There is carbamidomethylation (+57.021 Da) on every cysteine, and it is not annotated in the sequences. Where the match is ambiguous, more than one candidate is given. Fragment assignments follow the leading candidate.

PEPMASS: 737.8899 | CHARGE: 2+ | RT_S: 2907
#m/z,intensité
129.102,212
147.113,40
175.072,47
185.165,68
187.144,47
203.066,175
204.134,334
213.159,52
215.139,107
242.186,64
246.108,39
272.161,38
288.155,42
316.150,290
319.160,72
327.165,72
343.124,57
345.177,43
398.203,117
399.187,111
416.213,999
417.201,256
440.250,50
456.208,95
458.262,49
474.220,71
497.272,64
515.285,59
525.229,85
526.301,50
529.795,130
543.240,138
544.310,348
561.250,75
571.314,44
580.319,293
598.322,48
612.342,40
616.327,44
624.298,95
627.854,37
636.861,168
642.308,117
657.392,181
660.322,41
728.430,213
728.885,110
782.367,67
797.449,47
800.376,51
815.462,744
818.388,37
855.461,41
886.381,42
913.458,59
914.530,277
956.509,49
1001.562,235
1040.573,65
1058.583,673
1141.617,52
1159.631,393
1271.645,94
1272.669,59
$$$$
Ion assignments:
ion	m/z
y1+	147.11
y2+	204.13
y3+	319.16
y4+	416.21
y5+	544.31
y6+	657.39
y7+	728.43
y8+	815.46
y9+	914.53
y10+	1001.56
y11+	1058.58
y11++	529.80
y12+	1159.63
y12++	580.32
y13++	636.86
b2+	203.07
b3+	316.15
b4+	417.20
b5+	474.22
b6+	561.25
b7+	660.32
b9+	818.39
b13+	1271.65
y1-H2O+	129.10
y4-H2O+	398.20
y5-H2O+	526.30
y8-H2O+	797.45
y11-H2O+	1040.57
y12-H2O+	1141.62
y12-H2O++	571.31
y13-H2O++	627.85
b4-H2O+	399.19
b5-H2O+	456.21
b6-H2O+	543.24
b7-H2O+	642.31
b9-H2O+	800.38
b10-H2O+	913.46
a2+	175.07
a3+	288.16
parent-H2O++	728.89
internal-LT-CO	187.14
internal-LT	215.14
internal-LK	242.19
internal-TGS	246.11
internal-LTG	272.16
internal-TGSV	345.18
Call: SDLTGSVSALKPDGK
P(correct): 0.99
Close rivals: none
Modifications: none
Chemical formula: C62H107N17O24
Mass error: -1.5 ppm
Cleavages seen: 13 of 14
Protein: Outer membrane protein (PBR_0332, D8DXY3)
Location: 118-132
Measured neutral mass: 1473.765 Da
Residues whose order the peaks leave open: S1-D2

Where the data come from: Sample organism: Segatella baroniae B14. Sample conditions: strain: B14; material: cells; medium: M2-B. Protein cleavage by trypsin. The spectra come from Q Exactive HF, and fragmentation was by HCD.